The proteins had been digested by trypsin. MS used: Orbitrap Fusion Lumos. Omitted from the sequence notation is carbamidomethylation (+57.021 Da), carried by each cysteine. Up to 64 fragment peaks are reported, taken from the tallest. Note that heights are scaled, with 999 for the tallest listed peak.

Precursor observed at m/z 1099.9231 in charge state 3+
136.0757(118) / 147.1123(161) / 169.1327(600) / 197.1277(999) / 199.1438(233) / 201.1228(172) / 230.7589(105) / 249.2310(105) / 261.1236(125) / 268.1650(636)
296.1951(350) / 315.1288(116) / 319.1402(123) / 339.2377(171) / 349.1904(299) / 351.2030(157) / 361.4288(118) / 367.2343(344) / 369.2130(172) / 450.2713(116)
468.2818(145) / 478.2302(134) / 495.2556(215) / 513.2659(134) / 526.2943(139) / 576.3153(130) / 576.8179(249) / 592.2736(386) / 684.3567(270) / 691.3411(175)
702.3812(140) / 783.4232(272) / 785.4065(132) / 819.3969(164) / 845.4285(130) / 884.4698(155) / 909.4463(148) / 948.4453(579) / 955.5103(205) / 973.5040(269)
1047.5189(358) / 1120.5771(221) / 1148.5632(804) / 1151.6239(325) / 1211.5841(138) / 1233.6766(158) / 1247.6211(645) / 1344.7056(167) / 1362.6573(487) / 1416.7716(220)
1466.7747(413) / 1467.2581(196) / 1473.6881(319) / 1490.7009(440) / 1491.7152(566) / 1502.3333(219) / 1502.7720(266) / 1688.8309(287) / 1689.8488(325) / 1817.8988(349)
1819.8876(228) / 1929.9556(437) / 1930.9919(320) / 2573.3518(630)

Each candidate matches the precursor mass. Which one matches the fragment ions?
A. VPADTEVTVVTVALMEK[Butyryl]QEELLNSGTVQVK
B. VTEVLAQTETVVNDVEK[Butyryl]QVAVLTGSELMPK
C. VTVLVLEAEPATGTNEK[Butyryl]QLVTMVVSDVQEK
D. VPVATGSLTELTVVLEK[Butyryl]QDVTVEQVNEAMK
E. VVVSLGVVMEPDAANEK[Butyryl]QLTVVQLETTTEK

VPVATGSLTELTVVLEK[Butyryl]QDVTVEQVNEAMK (D).

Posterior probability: 90%
Peak annotations: y(1) = 147.11, y(3) = 349.19, y(4) = 478.23, y(5) = 592.27, y(6) = 691.34, y(7) = 819.40, y(8) = 948.45, y(9) = 1047.52, y(10) = 1148.56, y(11) = 1247.62, y(12) = 1362.66, y(13) = 1490.70, y(14) = 1688.83, y(15) = 1817.90, y(15)^2 = 909.45, y(16) = 1930.99, y(22) = 2573.35, b(2) = 197.13, b(3) = 296.20, b(4) = 367.23, b(5) = 468.28, b(10) = 955.51, y(2)-NH3 = 261.12, y(13)-NH3 = 1473.69, b(5)-H2O = 450.27, b(12)-H2O = 1151.62, b(27)-NH3^2 = 1466.77, a(2) = 169.13, a(4) = 339.24, int. VV = 199.14, int. SL = 201.12, int. PVA = 268.17, int. NEA = 315.13, int. PVAT = 369.21, int. PVATGS = 513.27, y(13) 13C = 1491.72, y(14) 13C = 1689.85